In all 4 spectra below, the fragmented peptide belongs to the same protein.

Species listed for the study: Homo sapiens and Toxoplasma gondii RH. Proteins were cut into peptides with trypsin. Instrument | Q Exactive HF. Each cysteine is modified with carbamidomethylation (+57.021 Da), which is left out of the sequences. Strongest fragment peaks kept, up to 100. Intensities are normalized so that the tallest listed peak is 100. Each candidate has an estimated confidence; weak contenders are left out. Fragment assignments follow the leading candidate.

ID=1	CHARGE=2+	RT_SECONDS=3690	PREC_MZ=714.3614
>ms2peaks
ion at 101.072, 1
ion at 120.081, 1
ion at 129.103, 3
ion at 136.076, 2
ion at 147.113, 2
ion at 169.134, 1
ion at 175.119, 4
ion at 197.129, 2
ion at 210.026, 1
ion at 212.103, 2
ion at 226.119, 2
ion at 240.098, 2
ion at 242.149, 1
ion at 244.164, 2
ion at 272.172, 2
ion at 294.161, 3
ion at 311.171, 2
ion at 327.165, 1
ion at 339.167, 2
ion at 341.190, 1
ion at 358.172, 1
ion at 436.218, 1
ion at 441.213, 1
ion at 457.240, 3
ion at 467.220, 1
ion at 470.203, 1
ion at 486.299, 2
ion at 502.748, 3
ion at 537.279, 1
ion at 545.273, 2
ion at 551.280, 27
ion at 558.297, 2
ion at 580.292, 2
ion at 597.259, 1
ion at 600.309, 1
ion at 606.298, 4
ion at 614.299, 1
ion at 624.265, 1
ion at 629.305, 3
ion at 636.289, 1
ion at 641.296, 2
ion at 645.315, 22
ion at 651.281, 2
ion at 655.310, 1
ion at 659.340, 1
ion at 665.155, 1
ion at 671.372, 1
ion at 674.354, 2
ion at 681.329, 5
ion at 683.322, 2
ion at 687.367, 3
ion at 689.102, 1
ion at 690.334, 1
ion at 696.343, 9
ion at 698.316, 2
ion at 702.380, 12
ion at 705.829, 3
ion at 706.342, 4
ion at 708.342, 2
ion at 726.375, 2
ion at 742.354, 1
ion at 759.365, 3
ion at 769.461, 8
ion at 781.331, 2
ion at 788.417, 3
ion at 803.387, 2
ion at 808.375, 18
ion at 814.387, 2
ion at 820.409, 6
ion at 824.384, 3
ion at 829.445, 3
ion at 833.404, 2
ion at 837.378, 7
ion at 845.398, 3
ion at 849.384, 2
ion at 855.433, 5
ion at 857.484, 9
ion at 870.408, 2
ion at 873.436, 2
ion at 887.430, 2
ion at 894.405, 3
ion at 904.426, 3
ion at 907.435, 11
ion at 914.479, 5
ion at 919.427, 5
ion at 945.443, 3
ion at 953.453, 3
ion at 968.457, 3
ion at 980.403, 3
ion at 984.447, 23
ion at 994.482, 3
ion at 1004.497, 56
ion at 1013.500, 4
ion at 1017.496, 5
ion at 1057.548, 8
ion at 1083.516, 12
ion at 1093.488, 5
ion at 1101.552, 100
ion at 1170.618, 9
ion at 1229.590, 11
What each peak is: 175.119 [y1 +R], 645.315 [y6], 808.375 [y7 +Y], 907.435 [y8 +V], 1004.497 [y9 +P], 502.748 [y9^2+], 1101.552 [y10 +P], 551.280 [y10^2+], 1229.590 [y11 +Q], 327.165 [b3 +TPQ], 655.310 [y12-NH3^2+], 994.482 [b9-NH3], 169.134 [int PV-CO], 197.129 [int PV], 226.119 [int PQ], 457.240 [int PPVY], 101.072 [Imm-Q], 136.076 [Imm-Y]
Putative peptide: TPQPPVYPMNAGR
Conf.: 0.99
Alternative assignments: n/a

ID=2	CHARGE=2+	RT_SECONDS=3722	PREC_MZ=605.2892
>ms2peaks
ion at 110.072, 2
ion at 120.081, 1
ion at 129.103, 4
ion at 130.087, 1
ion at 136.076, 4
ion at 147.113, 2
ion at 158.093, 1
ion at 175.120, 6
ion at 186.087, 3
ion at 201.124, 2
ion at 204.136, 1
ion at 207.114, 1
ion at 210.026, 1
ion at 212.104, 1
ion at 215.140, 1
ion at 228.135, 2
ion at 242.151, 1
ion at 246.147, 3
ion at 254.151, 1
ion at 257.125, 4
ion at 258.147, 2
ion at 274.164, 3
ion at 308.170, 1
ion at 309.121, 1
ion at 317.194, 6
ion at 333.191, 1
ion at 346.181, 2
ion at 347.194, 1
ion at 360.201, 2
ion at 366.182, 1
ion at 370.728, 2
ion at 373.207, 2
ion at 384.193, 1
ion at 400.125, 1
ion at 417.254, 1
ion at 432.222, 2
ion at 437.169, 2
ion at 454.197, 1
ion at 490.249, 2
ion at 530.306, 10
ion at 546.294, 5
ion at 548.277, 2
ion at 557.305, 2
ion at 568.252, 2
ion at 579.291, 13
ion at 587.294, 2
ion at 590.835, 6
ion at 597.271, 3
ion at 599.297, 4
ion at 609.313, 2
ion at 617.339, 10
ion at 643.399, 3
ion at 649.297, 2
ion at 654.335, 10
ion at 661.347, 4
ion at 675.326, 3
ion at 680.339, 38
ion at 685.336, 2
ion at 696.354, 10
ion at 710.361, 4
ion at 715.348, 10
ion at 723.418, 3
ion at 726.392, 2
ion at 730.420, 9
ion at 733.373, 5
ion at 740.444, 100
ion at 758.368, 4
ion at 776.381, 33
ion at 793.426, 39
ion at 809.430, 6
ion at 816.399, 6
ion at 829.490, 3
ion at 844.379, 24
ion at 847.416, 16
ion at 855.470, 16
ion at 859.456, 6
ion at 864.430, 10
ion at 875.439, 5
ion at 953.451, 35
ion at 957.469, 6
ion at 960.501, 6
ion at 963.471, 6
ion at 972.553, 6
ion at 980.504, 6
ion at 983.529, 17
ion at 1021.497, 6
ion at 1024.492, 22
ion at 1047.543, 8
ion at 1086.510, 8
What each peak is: 175.120 [y1 +R], 317.194 [y3 +AA], 432.222 [y4 +D], 579.291 [y5 +F], 680.339 [y6 +T], 793.426 [y7 +L], 953.451 [y8 +C], 1024.492 [y9 +A], 186.087 [b2 +AN], 257.125 [b3 +A], 158.093 [a2], 120.081 [Imm-F]
Putative peptide: ANACLTFDAAR
Conf.: 0.99
Alternative assignments: n/a
Likely co-fragmented peptide: INQDPLGIQGR, charge 2, m/z 605.83; its peaks: 228.135 [b2], 360.201 [y3], 530.306 [y5], 740.444 [y7], 855.470 [y8], 983.529 [y9]

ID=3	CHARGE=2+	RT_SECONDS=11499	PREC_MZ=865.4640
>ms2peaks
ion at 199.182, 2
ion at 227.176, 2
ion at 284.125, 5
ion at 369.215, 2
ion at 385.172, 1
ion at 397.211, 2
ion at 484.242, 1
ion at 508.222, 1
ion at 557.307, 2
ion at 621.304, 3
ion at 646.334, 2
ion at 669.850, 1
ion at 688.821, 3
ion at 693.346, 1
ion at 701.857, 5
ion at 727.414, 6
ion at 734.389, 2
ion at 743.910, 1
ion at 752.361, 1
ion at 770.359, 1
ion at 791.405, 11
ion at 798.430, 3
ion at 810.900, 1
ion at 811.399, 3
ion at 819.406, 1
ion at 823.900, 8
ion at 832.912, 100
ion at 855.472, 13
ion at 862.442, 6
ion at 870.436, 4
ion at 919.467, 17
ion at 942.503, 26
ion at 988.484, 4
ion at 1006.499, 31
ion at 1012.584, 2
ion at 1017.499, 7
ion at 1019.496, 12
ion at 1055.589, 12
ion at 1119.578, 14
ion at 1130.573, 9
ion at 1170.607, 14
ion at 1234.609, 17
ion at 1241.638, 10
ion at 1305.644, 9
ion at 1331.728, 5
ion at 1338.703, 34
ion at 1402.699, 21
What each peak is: 508.222 [y4], 621.304 [y5 +L], 734.389 [y6 +L], 791.405 [y7 +G], 862.442 [y8 +A], 919.467 [y9 +G], 1006.499 [y10 +S], 1119.578 [y11 +L], 1234.609 [y12 +D], 1305.644 [y13 +A], 1402.699 [y14 +P], 701.857 [y14^2+], 227.176 [b2 +LL], 557.307 [y5-CH4SO], 727.414 [y7-CH4SO], 855.472 [y9-CH4SO], 942.503 [y10-CH4SO], 988.484 [y10-H2O], 1055.589 [y11-CH4SO], 1170.607 [y12-CH4SO], 1338.703 [y14-CH4SO], 669.850 [y14-CH4SO^2+], 693.346 [y14-NH3^2+], 199.182 [a2], 284.125 [int PAD], 385.172 [int TPAD], 397.211 [int PADL], 484.242 [int PADLS]
Putative peptide: LLTPADLSGAGLLM(+15.99)EGR
Conf.: 0.99
Alternative assignments: n/a

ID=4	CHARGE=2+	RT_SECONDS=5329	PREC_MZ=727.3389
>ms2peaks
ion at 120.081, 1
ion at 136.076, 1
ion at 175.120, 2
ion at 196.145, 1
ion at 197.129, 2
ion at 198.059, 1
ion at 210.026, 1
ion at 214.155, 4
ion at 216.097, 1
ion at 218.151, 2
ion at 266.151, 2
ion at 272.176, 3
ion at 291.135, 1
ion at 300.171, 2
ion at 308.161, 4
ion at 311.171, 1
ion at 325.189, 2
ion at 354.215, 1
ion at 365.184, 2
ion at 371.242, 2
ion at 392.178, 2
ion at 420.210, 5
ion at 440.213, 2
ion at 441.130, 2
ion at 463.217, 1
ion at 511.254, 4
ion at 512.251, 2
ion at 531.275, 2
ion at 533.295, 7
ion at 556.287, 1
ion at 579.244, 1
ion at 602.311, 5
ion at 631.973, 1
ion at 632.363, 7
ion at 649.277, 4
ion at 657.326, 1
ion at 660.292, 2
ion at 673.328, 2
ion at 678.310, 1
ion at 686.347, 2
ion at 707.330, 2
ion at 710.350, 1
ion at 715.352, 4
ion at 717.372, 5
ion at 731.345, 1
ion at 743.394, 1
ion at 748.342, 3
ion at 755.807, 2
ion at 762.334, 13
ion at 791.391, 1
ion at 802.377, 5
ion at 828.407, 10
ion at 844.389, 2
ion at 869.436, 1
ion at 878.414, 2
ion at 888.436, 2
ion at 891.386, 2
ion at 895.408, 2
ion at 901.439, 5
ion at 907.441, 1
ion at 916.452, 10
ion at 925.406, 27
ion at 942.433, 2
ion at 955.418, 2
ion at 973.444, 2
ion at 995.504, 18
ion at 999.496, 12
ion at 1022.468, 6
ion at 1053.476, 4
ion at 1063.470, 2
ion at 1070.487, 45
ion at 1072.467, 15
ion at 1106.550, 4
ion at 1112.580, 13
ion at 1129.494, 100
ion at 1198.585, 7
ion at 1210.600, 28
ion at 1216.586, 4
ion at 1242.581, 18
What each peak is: 175.120 [y1 +R], 371.242 [y3 +PV], 531.275 [y4 +C], 602.311 [y5 +A], 762.334 [y6 +C], 925.406 [y7 +Y], 1072.467 [y8 +F], 1129.494 [y9 +G], 1242.581 [y10 +I], 325.189 [b3 +NPI], 354.215 [y3-NH3], 308.161 [b3-NH3], 365.184 [b4-NH3], 512.251 [b5-NH3], 197.129 [int PV], 120.081 [Imm-F], 136.076 [Imm-Y]
Putative peptide: NPIGFYCACPVR
Conf.: 0.99
Alternative assignments: n/a

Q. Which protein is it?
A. DEAH-box RNA/DNA helicase, putative (BN1205_009850, B9QI34, Toxoplasma gondii).